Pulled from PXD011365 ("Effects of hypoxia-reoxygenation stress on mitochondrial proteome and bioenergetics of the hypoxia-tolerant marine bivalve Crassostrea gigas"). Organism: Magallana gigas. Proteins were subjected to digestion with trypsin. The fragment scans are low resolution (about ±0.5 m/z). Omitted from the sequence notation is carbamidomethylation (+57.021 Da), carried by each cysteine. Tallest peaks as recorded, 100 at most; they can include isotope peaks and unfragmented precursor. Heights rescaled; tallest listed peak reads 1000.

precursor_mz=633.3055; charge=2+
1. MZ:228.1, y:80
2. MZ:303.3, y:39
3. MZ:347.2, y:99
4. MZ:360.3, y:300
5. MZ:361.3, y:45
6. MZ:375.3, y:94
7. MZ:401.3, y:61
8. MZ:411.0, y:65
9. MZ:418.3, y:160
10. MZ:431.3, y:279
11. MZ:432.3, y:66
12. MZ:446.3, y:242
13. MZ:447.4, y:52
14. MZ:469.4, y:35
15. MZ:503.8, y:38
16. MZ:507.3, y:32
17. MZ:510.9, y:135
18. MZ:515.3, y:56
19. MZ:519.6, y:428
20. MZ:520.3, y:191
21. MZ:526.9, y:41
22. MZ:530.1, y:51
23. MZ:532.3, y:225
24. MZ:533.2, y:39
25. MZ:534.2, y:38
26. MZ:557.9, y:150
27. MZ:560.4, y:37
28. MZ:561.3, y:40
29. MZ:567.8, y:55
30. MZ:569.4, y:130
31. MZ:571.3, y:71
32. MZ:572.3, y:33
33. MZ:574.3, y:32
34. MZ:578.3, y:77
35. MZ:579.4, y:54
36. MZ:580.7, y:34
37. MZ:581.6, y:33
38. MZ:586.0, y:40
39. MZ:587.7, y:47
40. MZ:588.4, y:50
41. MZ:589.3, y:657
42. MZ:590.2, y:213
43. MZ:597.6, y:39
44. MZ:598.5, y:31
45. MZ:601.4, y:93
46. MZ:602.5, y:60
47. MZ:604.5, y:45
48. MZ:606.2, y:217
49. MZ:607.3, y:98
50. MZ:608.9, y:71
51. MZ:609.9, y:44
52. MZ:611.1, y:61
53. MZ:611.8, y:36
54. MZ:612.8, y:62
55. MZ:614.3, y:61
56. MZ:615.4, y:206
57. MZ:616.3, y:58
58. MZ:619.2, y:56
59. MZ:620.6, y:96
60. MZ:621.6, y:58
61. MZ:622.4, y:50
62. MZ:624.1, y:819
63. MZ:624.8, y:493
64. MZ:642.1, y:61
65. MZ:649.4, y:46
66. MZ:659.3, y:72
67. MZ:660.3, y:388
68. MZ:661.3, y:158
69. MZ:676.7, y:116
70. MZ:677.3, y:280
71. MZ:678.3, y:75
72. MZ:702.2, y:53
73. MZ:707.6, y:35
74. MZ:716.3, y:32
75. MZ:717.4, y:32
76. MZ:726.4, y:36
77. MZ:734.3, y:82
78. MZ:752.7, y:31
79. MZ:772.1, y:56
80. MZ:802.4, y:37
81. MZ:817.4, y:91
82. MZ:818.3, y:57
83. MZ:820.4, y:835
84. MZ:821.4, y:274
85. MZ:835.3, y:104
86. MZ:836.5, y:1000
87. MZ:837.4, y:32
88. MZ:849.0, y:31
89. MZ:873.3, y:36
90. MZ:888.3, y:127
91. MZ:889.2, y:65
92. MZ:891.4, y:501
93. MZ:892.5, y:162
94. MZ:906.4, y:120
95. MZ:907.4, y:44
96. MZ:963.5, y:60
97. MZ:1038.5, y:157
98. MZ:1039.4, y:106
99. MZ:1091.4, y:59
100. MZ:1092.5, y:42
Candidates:
1. AGVFACAGTAGQR (confidence 0.99)
Modifications: only the fixed ones
Formula: C52H84N18O17S
Error: -1.4 ppm
Bond coverage: 11 of 12
Assignments: b3+ at 228.1; y2+ at 303.3; a4+ at 347.2; y3+ at 360.3; y3+ isotope at 361.3; b4+ at 375.3; a5+ at 418.3; y4+ at 431.3; y4+ isotope at 432.3; b5+ or y9++ at 446.3; y10-H2O++ at 510.9; y10++ at 519.6; y5+ at 532.3; y5+ isotope at 533.2; y11++ at 569.4; y6-H2O+ at 571.3; a6+ at 578.3; y6+ at 589.3; y6+ isotope at 590.2; b6+ at 606.2; b6+ isotope at 607.3; parent-H2O++ at 624.1; b7-H2O+ at 659.3; y7+ at 660.3; y7+ isotope at 661.3; b7+ at 677.3; b7+ isotope at 678.3; b8-H2O+ at 716.3; b8+ at 734.3; y8-H2O+ at 802.4; b9-H2O+ at 817.4; b9-H2O+ isotope at 818.3; y8+ at 820.4; y8+ isotope at 821.4; b9+ at 835.3; b10-H2O+ at 888.3; b10-H2O+ isotope at 889.2; y9+ at 891.4; y9+ isotope at 892.5; b10+ at 906.4; b10+ isotope at 907.4; b11+ at 963.5; y10+ at 1038.5; y10+ isotope at 1039.4; b12+ at 1091.4; b12+ isotope at 1092.5